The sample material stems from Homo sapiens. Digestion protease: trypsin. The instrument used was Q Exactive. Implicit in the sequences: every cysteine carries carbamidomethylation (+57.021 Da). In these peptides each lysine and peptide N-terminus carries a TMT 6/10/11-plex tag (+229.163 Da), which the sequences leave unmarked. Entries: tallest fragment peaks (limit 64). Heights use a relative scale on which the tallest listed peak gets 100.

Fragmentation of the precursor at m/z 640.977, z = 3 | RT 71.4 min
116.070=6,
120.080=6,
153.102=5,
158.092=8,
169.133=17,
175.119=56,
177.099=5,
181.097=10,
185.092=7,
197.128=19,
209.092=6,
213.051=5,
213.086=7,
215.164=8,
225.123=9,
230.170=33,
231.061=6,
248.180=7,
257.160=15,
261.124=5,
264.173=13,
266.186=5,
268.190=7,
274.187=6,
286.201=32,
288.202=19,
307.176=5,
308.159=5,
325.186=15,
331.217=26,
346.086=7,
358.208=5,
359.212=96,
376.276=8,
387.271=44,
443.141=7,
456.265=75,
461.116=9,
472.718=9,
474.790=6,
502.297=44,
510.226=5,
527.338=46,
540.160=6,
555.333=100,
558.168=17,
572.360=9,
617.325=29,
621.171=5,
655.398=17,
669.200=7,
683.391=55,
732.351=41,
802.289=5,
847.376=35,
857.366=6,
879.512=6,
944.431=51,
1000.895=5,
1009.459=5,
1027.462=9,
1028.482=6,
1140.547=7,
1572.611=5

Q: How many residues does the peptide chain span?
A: 14 residues.

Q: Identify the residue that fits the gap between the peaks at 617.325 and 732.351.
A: The observed gap, 115.026, agrees with the residue mass of aspartate (D), 115.027.

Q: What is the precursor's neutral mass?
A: 1919.909 Da = 3 × (m/z − 1.00728).

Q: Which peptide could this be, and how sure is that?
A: EPVQLT(ph)PDDDDIVR
ID confidence: very high, 99%

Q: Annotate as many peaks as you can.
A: 158.092 y1-NH3+, 169.133 internal-PV-CO, 175.119 y1+, 185.092 internal-PD-CO, 197.128 internal-PV, 213.086 internal-PD, 230.170 cleaved tag, 231.061 internal-DD, 257.160 y2-NH3+, 274.187 y2+, 325.186 internal-PVQ, 331.217 a1+, 346.086 internal-DDD, 359.212 b1+, 387.271 y3+, 443.141 internal-PDDD, 456.265 b2+, 461.116 internal-DDDD, 472.718 y8++, 502.297 y4+, 527.338 a3+, 555.333 b3+, 558.168 internal-PDDDD, 617.325 y5+, 655.398 a4+, 683.391 b4+, 732.351 y6+, 847.376 y7+, 879.512 b6-H3PO4+, 944.431 y8+, 1027.462 y9-H3PO4+, 1140.547 y10-H3PO4+

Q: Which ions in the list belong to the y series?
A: y1, y2, y3, y4, y5, y6, y7 and y8.

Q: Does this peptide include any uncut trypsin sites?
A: Zero.

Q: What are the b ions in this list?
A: b1, b2, b3 and b4.